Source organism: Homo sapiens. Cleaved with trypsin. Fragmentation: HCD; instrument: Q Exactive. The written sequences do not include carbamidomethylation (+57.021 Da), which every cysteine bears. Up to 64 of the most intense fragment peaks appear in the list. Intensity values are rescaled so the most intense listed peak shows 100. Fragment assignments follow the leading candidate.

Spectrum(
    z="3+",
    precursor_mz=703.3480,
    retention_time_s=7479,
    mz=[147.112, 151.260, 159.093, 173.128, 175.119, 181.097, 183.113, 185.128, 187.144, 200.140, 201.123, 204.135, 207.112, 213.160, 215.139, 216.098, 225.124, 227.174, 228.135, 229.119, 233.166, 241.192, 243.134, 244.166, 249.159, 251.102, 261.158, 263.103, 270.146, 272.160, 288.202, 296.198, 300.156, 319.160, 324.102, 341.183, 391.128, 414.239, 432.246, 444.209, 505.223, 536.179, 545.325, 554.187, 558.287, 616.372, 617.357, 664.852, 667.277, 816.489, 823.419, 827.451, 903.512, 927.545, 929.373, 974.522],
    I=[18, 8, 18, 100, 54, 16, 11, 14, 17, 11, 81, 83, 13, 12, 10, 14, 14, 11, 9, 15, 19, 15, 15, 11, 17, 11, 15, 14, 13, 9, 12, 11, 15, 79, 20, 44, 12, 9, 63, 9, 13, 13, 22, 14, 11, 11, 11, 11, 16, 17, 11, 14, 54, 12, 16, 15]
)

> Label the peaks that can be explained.
147.11 [y1 +K] | 204.14 [y2 +G] | 319.16 [y3 +D] | 432.25 [y4 +I] | 545.33 [y5 +I] | 616.37 [y6 +A] | 816.49 [y8 +LS] | 903.51 [y9 +S] | 324.10 [b2 +YC] | 554.19 [b4 +TE] | 667.28 [b5 +I] | 929.37 [b7 +FD] | 414.24 [y4-H2O] | 536.18 [b4-H2O] | 272.16 [int. LSA] | 391.13 [int. CTE]

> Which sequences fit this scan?
YCTEIFDYLSLSAIIDGK, 0.99

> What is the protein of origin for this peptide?
Serine/threonine-protein phosphatase 4 catalytic subunit (PPP4C, P60510), residues 142 to 159.